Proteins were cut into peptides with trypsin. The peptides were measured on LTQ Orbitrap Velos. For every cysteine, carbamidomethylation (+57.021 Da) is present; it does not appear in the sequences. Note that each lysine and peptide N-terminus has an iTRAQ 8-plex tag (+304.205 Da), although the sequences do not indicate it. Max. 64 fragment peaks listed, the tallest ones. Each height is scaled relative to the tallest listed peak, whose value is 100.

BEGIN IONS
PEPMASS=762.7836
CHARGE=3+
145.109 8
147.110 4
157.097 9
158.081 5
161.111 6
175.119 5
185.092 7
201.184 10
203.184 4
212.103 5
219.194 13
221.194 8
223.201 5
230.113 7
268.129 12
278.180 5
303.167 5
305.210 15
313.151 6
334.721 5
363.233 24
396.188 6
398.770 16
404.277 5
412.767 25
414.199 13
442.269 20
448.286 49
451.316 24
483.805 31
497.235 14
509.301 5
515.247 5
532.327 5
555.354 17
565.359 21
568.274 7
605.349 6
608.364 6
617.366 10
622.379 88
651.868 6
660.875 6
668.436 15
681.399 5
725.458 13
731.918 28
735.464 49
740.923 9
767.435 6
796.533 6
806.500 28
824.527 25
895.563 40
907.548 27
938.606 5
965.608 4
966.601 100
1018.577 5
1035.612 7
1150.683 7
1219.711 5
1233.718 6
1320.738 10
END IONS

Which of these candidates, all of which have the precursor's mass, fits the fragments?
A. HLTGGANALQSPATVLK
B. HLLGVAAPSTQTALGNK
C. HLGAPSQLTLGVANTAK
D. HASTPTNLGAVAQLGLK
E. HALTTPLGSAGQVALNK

Selected: B, HLLGVAAPSTQTALGNK. b and y ions with a match: 4 for A, 25 for B, 6 for C, 2 for D and 4 for E.

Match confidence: 99%
Peak assignments:
y1 451.316
y2 565.359
y3 622.379
y4 735.464
y5 806.500
y6 907.548
y7 1035.612
y10 1320.738
y10^2 660.875
b1 442.269
b2 555.354
b2^2 278.180
b3 668.436
b3^2 334.721
b4 725.458
b4^2 363.233
b5 824.527
b5^2 412.767
b6 895.563
b6^2 448.286
b7 966.601
b7^2 483.805
b8^2 532.327
b9 1150.683
b12^2 740.923
y3-NH3 605.349
y7-NH3 1018.577
y7-H2O^2 509.301
y10-H2O^2 651.868
b10-H2O 1233.718
b10-H2O^2 617.366
b11-H2O^2 681.399
b13-H2O^2 767.435
a5 796.533
a7 938.606
internal-GV 157.097
internal-PS 185.092
internal-TQ-H2O 212.103
internal-TQ 230.113
internal-PSTQ 414.199
internal-PSTQT 515.247
whole tag 305.210